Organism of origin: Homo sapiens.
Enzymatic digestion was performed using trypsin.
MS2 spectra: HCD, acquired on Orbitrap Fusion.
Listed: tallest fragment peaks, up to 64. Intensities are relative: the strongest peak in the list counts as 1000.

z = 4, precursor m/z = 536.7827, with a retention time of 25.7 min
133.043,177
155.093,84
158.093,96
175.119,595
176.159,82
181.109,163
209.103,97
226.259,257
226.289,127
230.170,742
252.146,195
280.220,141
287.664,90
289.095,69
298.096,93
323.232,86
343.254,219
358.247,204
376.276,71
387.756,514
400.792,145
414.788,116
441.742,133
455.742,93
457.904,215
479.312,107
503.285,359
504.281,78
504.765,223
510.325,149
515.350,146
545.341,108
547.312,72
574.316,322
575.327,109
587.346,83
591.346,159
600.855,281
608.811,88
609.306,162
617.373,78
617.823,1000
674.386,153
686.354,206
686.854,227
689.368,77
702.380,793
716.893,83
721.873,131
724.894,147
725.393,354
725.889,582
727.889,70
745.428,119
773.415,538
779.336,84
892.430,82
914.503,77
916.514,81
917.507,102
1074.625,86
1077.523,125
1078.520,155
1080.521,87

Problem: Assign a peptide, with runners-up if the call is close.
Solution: (+229.16)-IC(+57.02)AQAHC(+57.02)GAGDELK(+229.16)R [almost certain, 99%]

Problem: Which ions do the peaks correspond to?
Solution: imm. C(cam) at 133.043 | y1-NH3 at 158.093 | y1 at 175.119 | int AH-CO at 181.109 | int AH at 209.103 | intact tag at 230.170 | int C(+57.02)GA at 289.095 | int HC(+57.02) at 298.096 | y3++ at 323.232 | b1 at 343.254 | y4++ at 387.756 | b6++ at 455.742 | y10+++ at 457.904 | b2 at 503.285 | y2-NH3 at 515.350 | b3 at 574.316 | y9-H2O++ at 608.811 | y9-NH3++ at 609.306 | y9++ at 617.823 | a4 at 674.386 | y10++ at 686.354 | y10++ 13C at 686.854 | b4 at 702.380 | y11++ at 721.873 | b5 at 773.415 | y14-H2O++ at 892.430

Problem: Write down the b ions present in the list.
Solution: b1, b2, b3, b4, b5 and b6.

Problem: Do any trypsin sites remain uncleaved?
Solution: Cleavage did not occur after K14; the total is 1.

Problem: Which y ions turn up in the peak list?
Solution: y1, y3, y4, y9, y10 and y11.